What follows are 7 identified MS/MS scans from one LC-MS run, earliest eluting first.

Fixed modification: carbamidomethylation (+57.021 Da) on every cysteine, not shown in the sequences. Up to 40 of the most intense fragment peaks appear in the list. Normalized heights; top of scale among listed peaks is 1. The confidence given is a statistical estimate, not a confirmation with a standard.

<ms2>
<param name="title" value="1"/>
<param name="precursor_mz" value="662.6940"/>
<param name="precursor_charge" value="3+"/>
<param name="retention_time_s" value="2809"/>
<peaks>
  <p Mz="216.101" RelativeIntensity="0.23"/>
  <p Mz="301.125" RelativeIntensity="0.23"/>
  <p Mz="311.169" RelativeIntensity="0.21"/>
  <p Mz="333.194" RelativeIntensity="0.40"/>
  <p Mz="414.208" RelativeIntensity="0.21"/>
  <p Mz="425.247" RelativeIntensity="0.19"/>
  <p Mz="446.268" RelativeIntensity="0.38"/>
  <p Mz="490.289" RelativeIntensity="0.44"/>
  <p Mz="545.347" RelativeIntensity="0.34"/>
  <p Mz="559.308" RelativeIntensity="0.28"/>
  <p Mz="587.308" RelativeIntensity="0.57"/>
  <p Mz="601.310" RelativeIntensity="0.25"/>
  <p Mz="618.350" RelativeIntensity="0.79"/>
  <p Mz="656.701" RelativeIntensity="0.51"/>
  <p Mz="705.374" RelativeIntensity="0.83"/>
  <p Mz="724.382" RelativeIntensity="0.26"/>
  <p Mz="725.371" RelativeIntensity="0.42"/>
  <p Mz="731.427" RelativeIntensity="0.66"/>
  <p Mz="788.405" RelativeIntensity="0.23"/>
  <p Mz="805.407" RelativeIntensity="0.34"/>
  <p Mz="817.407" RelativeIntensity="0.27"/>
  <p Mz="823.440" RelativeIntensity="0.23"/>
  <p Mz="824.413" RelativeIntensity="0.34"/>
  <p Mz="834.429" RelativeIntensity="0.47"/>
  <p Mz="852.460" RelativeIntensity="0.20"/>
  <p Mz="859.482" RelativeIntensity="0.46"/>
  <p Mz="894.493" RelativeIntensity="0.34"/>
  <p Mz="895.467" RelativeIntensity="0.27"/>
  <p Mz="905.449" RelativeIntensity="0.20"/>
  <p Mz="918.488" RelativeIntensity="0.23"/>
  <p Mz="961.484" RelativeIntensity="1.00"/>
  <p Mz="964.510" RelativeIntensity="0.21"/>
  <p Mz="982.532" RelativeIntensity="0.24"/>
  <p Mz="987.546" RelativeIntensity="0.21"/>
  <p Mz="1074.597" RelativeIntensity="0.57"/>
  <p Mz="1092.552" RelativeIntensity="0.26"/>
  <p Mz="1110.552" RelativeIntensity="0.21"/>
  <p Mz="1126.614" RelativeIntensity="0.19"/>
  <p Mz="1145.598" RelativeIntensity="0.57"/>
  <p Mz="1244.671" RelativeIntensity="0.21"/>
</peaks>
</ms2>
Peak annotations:
b2	216.101
b3-H2O	311.169
b4-NH3	425.247
y4	490.289
b5-H2O	587.308
y5-NH3	601.310
y5	618.350
precursor-H2O 3+	656.701
b6-H2O	724.382
b6-NH3	725.371
y6	731.427
b7-H2O	823.440
y7	859.482
b8-H2O	894.493
b8-NH3	895.467
y8	987.546
y9	1074.597
b10-NH3	1110.552
y10	1145.598
y11	1244.671
Best match: QSLIYHVASQQIQTLEK
Estimated probability: 0.99
PTMs: none
Backbone bonds with an ion: 9 of 16
From protein: Glycine N-acyltransferase-like protein Keg1 (Keg1, Q9DCY0)

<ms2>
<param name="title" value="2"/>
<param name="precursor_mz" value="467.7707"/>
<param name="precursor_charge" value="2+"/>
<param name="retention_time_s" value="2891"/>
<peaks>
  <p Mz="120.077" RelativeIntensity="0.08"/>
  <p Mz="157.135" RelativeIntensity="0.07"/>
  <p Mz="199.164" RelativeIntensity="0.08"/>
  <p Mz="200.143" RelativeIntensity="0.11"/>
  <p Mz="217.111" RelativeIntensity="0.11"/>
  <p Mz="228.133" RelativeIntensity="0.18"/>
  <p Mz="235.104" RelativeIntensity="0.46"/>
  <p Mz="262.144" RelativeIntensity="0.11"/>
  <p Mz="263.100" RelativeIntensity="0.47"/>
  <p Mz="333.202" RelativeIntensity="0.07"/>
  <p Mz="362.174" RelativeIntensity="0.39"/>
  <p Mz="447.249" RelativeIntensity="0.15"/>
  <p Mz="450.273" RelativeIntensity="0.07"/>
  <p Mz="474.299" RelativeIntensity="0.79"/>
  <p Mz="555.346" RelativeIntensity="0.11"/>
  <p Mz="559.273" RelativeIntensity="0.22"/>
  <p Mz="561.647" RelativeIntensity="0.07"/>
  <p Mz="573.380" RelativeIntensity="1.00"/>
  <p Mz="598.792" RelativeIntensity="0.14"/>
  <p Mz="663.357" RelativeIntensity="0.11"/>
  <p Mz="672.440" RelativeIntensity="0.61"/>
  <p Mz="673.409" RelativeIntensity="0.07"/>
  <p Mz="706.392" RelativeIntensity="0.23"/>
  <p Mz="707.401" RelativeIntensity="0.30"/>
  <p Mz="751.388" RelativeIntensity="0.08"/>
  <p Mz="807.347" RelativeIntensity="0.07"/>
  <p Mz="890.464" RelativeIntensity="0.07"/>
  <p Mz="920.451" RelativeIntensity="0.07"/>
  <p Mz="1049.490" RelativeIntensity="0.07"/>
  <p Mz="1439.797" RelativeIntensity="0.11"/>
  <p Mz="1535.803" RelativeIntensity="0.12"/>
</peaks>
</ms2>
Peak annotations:
a2	235.104
b2	263.100
b3	362.174
y4	474.299
y5	573.380
y6	672.440
Best match: DFVVLVSR
Estimated probability: 0.90
PTMs: none
Backbone bonds with an ion: 3 of 7
From protein: Acetyl-coenzyme A thioesterase (Acot12, Q9DBK0)

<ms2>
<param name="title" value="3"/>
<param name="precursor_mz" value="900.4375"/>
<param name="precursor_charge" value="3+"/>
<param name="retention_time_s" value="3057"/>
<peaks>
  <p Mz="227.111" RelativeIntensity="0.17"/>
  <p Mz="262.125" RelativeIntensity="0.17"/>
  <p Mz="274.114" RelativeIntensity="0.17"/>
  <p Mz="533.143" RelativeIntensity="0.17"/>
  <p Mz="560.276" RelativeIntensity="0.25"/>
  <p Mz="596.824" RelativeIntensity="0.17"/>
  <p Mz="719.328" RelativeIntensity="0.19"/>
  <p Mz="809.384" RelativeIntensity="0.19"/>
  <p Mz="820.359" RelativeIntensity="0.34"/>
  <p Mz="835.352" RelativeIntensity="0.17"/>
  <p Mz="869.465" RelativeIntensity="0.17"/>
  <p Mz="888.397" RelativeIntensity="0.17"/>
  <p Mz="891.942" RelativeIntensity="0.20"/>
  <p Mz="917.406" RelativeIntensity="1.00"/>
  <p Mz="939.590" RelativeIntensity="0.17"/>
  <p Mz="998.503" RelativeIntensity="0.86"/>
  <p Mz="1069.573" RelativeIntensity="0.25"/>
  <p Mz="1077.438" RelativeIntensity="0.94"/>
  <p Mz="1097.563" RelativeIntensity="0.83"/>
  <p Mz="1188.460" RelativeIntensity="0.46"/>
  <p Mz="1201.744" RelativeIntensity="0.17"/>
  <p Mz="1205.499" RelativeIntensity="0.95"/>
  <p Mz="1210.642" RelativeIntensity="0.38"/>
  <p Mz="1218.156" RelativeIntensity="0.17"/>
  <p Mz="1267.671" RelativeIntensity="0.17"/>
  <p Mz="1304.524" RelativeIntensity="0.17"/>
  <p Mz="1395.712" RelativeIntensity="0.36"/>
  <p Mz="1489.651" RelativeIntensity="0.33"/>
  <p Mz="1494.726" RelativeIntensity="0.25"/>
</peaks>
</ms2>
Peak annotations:
y5	560.276
b10-H2O 2+	596.824
y7	820.359
b15 2+	891.942
y8	917.406
b8	998.503
y9	1077.438
b9	1097.563
y10-NH3	1188.460
y10	1205.499
b10	1210.642
b11	1267.671
b12	1395.712
y13	1489.651
Best match: RVQQEIDEVIGQVQCPEMADQAR
Estimated probability: 0.90
PTMs: only the fixed ones
Backbone bonds with an ion: 10 of 22
From protein: Cytochrome P450 (Cyp2d22, Q9JKY7)

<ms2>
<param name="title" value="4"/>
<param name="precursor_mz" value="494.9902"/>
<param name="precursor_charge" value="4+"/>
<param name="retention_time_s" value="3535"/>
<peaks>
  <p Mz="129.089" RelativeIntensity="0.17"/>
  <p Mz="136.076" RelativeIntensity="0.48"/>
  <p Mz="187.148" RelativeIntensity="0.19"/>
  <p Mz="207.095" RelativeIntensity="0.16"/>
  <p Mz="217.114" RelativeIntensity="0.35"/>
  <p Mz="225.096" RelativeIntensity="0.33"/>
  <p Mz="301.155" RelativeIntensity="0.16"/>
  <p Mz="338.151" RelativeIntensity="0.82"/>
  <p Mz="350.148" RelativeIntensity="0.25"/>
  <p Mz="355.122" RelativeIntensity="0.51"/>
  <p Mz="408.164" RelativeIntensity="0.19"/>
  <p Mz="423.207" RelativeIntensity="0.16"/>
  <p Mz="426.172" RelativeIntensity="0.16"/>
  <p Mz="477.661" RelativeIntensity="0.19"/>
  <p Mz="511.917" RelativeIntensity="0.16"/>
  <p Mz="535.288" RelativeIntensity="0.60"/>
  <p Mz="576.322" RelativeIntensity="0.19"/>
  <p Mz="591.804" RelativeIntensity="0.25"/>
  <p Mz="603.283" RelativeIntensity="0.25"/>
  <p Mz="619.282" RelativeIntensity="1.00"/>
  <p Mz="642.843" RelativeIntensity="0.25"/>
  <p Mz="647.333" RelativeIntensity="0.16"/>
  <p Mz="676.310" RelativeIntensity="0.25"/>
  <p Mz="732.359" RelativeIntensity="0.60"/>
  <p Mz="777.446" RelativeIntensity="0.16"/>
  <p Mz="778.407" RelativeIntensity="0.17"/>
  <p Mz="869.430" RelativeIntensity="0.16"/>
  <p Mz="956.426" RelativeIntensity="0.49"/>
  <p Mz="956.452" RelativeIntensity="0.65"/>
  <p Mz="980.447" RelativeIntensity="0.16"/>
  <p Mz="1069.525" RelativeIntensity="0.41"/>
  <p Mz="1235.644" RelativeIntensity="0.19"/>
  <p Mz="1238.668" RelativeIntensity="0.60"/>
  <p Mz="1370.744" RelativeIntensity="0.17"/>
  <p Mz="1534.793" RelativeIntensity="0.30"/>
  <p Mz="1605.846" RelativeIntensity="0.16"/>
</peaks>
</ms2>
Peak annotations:
Y immonium	136.076
y4 3+	207.095
b3-H2O	355.122
y12 3+	511.917
y9 2+	591.804
y4	619.282
y5	732.359
y6	869.430
y7	956.452
y8	1069.525
Best match: EQDAYSTLLSHIFHCR
Estimated probability: 0.90
PTMs: only the fixed ones
Backbone bonds with an ion: 7 of 15
From protein: GDH/6PGL endoplasmic bifunctional protein (H6pd, Q8CFX1)

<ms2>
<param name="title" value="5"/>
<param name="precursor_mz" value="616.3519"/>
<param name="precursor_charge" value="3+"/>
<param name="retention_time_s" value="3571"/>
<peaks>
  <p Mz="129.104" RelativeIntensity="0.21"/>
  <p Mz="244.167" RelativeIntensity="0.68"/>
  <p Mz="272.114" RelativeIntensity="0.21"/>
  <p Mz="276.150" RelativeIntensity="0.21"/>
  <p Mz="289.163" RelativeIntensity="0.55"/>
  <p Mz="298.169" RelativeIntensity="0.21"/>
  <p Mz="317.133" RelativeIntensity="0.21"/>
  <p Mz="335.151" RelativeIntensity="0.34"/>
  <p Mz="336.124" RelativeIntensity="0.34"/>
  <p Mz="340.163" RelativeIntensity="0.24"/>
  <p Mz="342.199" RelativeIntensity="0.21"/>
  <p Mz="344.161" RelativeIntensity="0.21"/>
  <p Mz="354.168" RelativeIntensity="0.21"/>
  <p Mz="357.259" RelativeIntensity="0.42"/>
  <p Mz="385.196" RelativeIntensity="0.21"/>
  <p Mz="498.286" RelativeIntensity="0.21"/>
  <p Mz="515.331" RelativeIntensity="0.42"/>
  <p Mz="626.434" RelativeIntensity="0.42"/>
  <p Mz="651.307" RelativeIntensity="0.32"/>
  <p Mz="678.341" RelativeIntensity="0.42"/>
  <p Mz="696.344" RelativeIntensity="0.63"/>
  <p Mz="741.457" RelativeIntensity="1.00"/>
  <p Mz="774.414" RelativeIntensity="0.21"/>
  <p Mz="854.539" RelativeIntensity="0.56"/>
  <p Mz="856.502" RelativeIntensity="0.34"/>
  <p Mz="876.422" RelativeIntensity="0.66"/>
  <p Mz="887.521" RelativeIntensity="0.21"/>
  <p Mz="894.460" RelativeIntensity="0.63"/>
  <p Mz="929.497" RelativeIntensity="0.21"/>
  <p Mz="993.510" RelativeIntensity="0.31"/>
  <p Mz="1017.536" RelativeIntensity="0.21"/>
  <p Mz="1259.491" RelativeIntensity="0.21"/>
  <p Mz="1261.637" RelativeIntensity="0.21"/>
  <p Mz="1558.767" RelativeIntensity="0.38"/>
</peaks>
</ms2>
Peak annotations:
y1-H2O	129.104
y2	244.167
b3-H2O	335.151
b3-NH3	336.124
b6-NH3 2+	340.163
y3	357.259
y6	626.434
b6-H2O	678.341
b6	696.344
y7	741.457
y8	854.539
b8-H2O	876.422
b8	894.460
b9	993.510
b12-NH3	1261.637
Best match: QSHPFVPTVLDGVLLPK
Estimated probability: 0.90
PTMs: none
Backbone bonds with an ion: 7 of 16
From protein: Carboxylesterase 1E (Ces1e, Q64176)

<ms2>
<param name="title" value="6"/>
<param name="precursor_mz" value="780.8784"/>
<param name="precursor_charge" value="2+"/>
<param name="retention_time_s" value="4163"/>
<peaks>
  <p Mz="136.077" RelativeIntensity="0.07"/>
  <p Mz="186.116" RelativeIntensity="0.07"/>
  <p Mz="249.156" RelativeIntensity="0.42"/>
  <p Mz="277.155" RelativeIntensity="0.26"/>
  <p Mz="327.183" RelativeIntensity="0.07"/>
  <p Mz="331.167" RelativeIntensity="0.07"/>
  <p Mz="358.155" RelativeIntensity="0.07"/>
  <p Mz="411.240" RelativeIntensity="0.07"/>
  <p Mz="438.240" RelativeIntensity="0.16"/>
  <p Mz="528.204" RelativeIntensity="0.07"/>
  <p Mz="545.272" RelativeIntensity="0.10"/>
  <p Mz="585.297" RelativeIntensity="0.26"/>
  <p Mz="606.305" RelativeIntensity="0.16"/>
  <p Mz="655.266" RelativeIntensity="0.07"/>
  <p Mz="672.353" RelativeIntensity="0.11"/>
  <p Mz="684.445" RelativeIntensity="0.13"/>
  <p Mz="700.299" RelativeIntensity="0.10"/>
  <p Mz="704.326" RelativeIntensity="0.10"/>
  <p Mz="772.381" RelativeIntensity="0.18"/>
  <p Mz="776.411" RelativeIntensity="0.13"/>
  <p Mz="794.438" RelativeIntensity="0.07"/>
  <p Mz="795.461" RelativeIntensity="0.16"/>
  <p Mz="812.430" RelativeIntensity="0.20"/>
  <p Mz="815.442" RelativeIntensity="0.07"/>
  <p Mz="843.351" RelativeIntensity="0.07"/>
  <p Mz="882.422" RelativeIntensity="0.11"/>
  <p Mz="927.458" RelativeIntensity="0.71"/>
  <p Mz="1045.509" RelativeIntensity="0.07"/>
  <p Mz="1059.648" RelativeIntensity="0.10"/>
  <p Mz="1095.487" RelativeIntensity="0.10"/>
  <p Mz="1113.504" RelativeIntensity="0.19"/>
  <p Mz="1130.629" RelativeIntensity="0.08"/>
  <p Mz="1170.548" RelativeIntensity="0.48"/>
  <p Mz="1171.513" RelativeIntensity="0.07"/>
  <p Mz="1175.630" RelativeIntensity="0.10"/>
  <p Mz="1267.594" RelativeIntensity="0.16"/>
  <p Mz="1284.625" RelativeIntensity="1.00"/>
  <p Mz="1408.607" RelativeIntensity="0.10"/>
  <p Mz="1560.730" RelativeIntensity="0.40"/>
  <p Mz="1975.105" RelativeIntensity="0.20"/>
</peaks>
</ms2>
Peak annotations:
Y immonium	136.077
a2	249.156
b2	277.155
y4	438.240
y5	585.297
y7	812.430
y8	927.458
y10	1170.548
y11-NH3	1267.594
y11	1284.625
Best match: YLNGWDNIFSFGK
Estimated probability: 0.99
PTMs: none
Backbone bonds with an ion: 6 of 12
From protein: Sterol 26-hydroxylase, mitochondrial (Cyp27a1, Q9DBG1)

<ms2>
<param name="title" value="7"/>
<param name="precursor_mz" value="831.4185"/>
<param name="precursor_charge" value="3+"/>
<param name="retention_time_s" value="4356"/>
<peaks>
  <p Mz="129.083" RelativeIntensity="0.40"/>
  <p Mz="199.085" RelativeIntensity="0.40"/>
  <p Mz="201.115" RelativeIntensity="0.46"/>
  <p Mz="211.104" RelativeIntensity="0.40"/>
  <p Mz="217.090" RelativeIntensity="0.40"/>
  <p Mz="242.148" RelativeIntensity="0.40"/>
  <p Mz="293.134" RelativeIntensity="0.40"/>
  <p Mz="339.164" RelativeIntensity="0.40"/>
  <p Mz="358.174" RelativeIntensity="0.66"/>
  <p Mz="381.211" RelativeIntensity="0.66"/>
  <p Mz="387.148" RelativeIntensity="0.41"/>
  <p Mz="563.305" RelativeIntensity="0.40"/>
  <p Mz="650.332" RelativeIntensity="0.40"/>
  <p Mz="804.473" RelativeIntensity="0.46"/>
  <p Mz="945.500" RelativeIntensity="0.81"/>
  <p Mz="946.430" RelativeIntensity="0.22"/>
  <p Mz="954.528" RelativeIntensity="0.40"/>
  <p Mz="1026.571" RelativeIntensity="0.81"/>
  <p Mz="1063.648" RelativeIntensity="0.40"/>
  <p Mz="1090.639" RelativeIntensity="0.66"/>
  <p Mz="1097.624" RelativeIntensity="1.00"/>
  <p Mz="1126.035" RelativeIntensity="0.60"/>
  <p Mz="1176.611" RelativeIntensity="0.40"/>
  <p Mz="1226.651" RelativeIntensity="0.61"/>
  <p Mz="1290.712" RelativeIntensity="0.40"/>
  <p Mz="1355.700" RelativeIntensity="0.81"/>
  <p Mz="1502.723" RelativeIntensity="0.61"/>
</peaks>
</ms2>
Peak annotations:
b2	242.148
y9	1026.571
y10	1097.624
y19 2+	1126.035
y11	1226.651
y12	1355.700
Best match: LQEVDLEYFEEAANFLLSHPK
Estimated probability: 0.90
PTMs: none
Backbone bonds with an ion: 5 of 20
From protein: Acyl-coenzyme A amino acid N-acyltransferase 1 (Acnat1, A2AKK5)

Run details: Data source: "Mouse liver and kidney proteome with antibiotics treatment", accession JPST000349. The sample was sourced from Mus musculus. Cleavage enzyme: trypsin. These spectra were measured on TripleTOF 5600.